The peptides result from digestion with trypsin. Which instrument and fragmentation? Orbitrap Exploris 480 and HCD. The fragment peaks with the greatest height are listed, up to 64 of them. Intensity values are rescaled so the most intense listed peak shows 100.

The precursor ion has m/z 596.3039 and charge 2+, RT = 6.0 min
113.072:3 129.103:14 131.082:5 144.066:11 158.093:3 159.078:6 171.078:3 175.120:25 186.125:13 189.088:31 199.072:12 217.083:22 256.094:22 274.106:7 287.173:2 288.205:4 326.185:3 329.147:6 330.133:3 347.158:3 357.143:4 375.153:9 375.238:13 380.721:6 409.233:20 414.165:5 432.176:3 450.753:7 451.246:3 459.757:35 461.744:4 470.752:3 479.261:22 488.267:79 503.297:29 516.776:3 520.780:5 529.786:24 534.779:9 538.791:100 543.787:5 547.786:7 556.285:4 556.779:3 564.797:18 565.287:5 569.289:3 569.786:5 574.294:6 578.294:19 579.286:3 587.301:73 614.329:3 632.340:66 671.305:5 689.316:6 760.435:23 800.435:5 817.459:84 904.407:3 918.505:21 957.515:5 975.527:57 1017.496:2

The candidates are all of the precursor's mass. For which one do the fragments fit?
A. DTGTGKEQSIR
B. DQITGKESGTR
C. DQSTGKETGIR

A. Matched b and y ions: 21 for A, 3 for B and 8 for C.

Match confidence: very strong
Peak annotations:
538.791	y10(2+)
817.459	y7
488.267	y9(2+)
587.301	precursor-H2O(2+)
632.340	y5
975.527	y9
459.757	y8(2+)
189.088	a2
503.297	y4
175.120	y1
529.786	y10-H2O(2+)
760.435	y6
479.261	y9-H2O(2+)
217.083	b2
256.094	b3-H2O
918.505	y8
409.233	y7(2+)
375.238	y3
186.125	internal GK
199.072	b2-H2O
375.153	b4
274.106	b3
450.753	y8-H2O(2+)
689.316	b7
159.078	internal TG
380.721	y6(2+)
957.515	y9-H2O
800.435	y7-NH3
414.165	b5-H2O
131.082	internal TG-CO
671.305	b7-H2O
357.143	b4-H2O
288.205	y2
614.329	y5-H2O
432.176	b5
158.093	y1-NH3
347.158	a4
451.246	y8-NH3(2+)
904.407	b9
1017.496	b10
287.173	internal TGK